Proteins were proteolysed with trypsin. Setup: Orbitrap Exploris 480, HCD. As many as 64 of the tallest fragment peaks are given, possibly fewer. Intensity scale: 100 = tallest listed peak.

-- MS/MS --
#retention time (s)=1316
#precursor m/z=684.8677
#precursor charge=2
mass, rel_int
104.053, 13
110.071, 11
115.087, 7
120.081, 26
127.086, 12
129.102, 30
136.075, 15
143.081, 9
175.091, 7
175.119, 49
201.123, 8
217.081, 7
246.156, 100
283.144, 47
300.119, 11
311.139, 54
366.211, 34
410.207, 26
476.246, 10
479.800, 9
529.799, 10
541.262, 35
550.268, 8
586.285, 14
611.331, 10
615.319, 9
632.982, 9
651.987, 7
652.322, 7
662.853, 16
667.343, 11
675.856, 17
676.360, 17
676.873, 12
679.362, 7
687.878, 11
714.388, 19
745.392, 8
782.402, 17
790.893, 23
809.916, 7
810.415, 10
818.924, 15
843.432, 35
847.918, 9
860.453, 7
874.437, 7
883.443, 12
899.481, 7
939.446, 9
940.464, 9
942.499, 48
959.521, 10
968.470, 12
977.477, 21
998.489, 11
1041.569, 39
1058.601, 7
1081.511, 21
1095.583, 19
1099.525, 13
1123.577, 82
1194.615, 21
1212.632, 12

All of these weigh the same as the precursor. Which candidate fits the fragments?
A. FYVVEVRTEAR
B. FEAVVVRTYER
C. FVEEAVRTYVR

A, FYVVEVRTEAR.

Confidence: firm, 99%
Explained peaks:
y1+ 175.119
y2+ 246.156
y4+ 476.246
y6++ 366.211
y7+ 860.453
y8+ 959.521
y9+ 1058.601
y9++ 529.799
y10++ 611.331
b2+ 311.139
b3+ 410.207
b9+ 1123.577
b10+ 1194.615
y5-NH3+ 615.319
y6-NH3+ 714.388
y7-NH3+ 843.432
y8-NH3+ 942.499
y9-NH3+ 1041.569
a2+ 283.144
a9+ 1095.583
precursor-H2O++ 675.856
precursor-NH3++ 676.360
imm. F 120.081
imm. Y 136.075